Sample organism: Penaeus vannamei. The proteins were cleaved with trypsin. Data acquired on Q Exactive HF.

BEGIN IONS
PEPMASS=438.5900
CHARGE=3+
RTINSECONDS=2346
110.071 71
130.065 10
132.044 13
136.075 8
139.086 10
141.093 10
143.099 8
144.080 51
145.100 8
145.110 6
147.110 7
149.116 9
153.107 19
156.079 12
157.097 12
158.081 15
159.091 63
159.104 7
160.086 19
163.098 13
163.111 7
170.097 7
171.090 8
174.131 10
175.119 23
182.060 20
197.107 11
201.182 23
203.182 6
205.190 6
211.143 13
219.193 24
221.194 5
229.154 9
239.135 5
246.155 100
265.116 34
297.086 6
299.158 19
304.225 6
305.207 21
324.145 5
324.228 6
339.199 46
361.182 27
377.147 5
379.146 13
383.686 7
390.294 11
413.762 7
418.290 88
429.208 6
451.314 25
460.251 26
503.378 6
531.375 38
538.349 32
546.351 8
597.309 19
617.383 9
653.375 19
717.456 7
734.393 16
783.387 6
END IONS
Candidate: [iTRAQ8plex]-LIWHVN[Deamidated]AR - high
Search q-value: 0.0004; Species: Penaeus vannamei; Neutral mass: 1312.748 Da
Annotated peaks: {"H immonium": 110.071, "W immonium": 159.091, "y1": 175.119, "y2": 246.155, "y5++": 299.158, "int WH": 324.145, "y3": 361.182, "y6-NH3++": 383.686, "y4": 460.251, "b2": 531.375, "y5": 597.309, "b3": 717.456, "y6": 783.387}